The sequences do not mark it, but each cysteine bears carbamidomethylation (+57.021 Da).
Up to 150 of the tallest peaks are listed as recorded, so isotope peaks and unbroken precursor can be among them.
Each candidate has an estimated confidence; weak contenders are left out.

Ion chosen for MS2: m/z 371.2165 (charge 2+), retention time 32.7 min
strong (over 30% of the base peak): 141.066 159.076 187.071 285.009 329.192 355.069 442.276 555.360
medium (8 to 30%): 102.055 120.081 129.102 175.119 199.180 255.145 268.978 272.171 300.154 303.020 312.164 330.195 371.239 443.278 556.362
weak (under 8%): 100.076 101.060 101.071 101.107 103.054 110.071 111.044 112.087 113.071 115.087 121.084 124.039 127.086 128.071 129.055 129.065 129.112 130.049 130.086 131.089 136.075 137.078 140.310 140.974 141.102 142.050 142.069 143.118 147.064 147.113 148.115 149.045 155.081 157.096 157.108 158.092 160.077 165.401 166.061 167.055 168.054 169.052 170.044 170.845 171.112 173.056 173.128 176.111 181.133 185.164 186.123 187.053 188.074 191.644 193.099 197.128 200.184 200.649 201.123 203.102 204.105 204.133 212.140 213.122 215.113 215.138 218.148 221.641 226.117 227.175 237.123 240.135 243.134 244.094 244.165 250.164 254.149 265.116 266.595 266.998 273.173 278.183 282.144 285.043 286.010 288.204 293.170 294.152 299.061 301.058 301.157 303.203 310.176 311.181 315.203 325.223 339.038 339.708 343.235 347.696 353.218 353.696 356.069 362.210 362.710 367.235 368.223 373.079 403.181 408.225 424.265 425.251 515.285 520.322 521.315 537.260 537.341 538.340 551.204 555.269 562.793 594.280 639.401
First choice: GEILGPR
Probability: 0.50
Other possibilities: GELLGPR (0.50)
These differ only by I and L, which have the same mass.
Precursor neutral mass: 740.418 Da
Fragment matches, taking the likeliest candidate: 175.119 y1 +R, 272.171 y2 +P, 329.192 y3 +G, 442.276 y4 +L, 221.641 y4^2, 555.360 y5 +I, 278.183 y5^2, 187.071 b2 +GE, 300.154 b3 +I, 157.108 y1-H2O, 158.092 y1-NH3, 255.145 y2-NH3, 311.181 y3-H2O, 312.164 y3-NH3, 424.265 y4-H2O, 425.251 y4-NH3, 282.144 b3-H2O, 159.076 a2, 362.210 precursor-H2O^2, 127.086 internal GP-CO, 143.118 internal LG-CO, 155.081 internal GP, 171.112 internal LG, 199.180 internal IL-CO, 215.138 internal EI-CO, 227.175 internal IL, 243.134 internal EI, 102.055 immonium E, 112.087 immonium R-NH3, 129.112 immonium R, 188.074 b2 iso1, 200.184 internal IL-CO iso1, 273.173 y2 iso1, 301.157 b3 iso1, 330.195 y3 iso1, 362.710 precursor-H2O^2 iso1, 443.278 y4 iso1, 556.362 y5 iso1

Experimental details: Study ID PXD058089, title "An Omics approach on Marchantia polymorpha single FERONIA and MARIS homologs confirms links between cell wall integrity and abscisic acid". The specimen is from Marchantia polymorpha. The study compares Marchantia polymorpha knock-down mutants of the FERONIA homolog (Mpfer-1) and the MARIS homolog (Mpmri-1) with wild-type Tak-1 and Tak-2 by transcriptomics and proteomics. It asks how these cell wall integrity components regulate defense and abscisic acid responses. enzyme=trypsin. Instrument: Q Exactive Plus; fragmentation: HCD.